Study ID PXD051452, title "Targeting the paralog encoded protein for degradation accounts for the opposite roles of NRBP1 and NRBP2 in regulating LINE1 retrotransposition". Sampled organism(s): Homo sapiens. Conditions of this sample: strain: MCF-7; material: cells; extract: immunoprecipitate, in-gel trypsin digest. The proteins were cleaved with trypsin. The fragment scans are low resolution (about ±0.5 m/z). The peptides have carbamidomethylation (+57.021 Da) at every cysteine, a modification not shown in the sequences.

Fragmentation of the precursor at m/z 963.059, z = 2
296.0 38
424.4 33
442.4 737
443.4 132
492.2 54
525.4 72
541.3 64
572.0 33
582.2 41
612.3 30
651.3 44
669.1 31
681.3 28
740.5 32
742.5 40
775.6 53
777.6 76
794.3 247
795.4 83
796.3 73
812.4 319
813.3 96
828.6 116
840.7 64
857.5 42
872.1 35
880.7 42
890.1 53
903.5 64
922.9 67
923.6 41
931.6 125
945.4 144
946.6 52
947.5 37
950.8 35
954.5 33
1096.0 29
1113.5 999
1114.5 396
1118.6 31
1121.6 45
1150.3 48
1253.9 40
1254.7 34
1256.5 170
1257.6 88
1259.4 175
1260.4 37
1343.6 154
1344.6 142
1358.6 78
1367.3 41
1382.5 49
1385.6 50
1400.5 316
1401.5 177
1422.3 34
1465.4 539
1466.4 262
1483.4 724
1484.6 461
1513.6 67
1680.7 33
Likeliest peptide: VLQALGSE[Methyl]PIQYAVPVVK
Confidence in the match: strong, 90%
Other contenders: none
Calculated mass: 1924.1033 Da
Matched intensity: 60%
Backbone bonds with an ion: 10 of 17
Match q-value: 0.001
Protein match: Unconventional myosin-Ic (MYO1C, O00159)
Protein positions: 910-927
Taxon: Homo sapiens
Observed mass: 1924.103 Da
Marked peaks: y4 442.4; y4 isotope 443.4; y5 541.3; b6 582.2; y6 612.3; b7-H2O 651.3; b7 669.1; b8-H2O 794.3; b8 812.4; b8 isotope 813.3; y8 903.5; y10 1113.5; y10 isotope 1114.5; b11 1150.3; y11 1256.5; y11 isotope 1257.6; y12 1343.6; y12 isotope 1344.6; y13-H2O 1382.5; y13 1400.5; y13 isotope 1401.5; b14 1483.4; y14 1513.6